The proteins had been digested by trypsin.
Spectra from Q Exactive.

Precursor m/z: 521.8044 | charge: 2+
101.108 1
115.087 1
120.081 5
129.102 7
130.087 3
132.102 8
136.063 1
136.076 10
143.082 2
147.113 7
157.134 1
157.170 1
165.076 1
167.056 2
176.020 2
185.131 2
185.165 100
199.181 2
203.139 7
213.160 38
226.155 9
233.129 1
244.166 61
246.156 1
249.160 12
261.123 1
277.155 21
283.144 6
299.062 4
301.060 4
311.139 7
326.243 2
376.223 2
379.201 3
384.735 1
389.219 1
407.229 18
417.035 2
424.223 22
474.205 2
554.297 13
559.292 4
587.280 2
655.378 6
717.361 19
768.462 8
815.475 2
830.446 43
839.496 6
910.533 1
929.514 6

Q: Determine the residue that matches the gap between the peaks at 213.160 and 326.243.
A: That is a gap of 113.083, so it matches leucine or isoleucine (L/I) (residue mass 113.084).

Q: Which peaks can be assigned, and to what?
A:
- 147.113: y1
- 244.166: y2
- 407.229: y3
- 554.297: y4
- 717.361: y5
- 830.446: y6
- 929.514: y7
- 213.160: b2
- 326.243: b3
- 129.102: y1-H2O
- 130.087: y1-NH3
- 226.155: y2-H2O
- 389.219: y3-H2O
- 185.165: a2
- 233.129: int YP-CO
- 249.160: int LY-CO
- 261.123: int YP
- 277.155: int LY
- 283.144: int YF-CO
- 311.139: int YF
- 376.223: int VLY
- 424.223: int LYF
- 474.205: int YFY
- 101.108: Imm-K
- 120.081: Imm-F
- 136.076: Imm-Y

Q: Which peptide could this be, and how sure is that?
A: LVLYFYPK
Confidence in the match: high, 99%
Alternatives: n/a

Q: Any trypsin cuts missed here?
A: Zero.